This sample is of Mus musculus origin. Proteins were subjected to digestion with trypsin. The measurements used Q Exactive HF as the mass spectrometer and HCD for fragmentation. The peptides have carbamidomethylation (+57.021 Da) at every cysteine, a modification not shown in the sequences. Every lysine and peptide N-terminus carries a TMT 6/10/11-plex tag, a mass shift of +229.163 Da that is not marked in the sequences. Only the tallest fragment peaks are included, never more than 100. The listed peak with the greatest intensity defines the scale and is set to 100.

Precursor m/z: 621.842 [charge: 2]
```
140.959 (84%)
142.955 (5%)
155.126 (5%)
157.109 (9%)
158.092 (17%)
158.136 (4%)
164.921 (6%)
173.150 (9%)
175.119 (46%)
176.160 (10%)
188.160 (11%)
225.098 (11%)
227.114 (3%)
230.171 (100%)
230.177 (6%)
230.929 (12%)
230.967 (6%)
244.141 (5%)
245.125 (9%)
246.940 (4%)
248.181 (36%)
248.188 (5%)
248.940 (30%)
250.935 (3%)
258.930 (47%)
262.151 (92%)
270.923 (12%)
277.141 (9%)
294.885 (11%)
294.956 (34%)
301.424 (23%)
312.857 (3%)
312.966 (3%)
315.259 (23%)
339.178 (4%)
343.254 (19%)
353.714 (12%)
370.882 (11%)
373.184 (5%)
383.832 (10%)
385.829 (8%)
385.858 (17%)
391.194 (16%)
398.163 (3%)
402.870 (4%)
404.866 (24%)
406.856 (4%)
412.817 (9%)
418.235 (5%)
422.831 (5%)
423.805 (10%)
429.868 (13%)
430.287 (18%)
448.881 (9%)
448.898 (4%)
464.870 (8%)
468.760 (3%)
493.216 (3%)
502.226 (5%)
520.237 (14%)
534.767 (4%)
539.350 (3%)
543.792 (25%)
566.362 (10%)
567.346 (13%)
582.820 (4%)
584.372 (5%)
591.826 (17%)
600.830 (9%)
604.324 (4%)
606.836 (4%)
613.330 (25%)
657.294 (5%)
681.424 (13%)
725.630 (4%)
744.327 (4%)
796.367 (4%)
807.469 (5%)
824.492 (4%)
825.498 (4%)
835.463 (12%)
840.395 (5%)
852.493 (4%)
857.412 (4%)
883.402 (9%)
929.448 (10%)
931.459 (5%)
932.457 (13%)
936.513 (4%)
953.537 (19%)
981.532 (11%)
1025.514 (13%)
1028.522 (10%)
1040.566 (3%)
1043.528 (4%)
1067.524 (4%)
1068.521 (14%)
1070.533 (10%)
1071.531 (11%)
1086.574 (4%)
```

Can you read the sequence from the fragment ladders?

The precursor appears at m/z 621.842 with charge 2+; its neutral mass is 1241.669 Da.

The y ladder begins at 19.018 (water plus a proton) and is read from the C-terminus:
y1 175.119: +156.101 = R
y2 262.151: +87.032 = S
y3 391.194: +129.043 = E
y4 520.237: +129.043 = E
Subtract the last y ion from the whole peptide (MH+): 722.44 = residues not identified by this step

Here is the b series, read from the N-terminus and starting from a proton (1.007):
b1 343.254: +342.247 = L/I with the terminal +229.16
b2 430.287: +87.033 = S
b3 567.346: +137.059 = H
b5 852.493: +285.147 = a gap, perhaps E + R, or V + W
b6 981.532: +129.039 = E
What remains between the final b ion and the whole peptide (MH+, less water)? 243.13 = a gap, perhaps R + S

Across the two ladders, b 567.346 to the complement of y 520.237: 156.10 = R

This spectrum was matched to LSHREESR, which has a computed mass of 1241.668 Da. These steps cannot tell L from I.

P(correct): 0.99
Ions assigned: 157.109 -> y1-H2O, 158.092 -> y1-NH3, 175.119 -> y1, 230.171 -> tag ion, 244.141 -> y2-H2O, 245.125 -> y2-NH3, 262.151 -> y2, 315.259 -> a1, 343.254 -> b1, 353.714 -> b4-NH3^2+, 373.184 -> y3-H2O, 391.194 -> y3, 418.235 -> b5-NH3^2+, 430.287 -> b2, 502.226 -> y4-H2O, 520.237 -> y4, 539.350 -> a3, 567.346 -> b3, 613.330 -> precursor-NH3^2+, 796.367 -> y6-NH3, 824.492 -> a5, 825.498 -> a5 isotope, 835.463 -> b5-NH3, 852.493 -> b5, 883.402 -> y7-NH3, 953.537 -> a6, 981.532 -> b6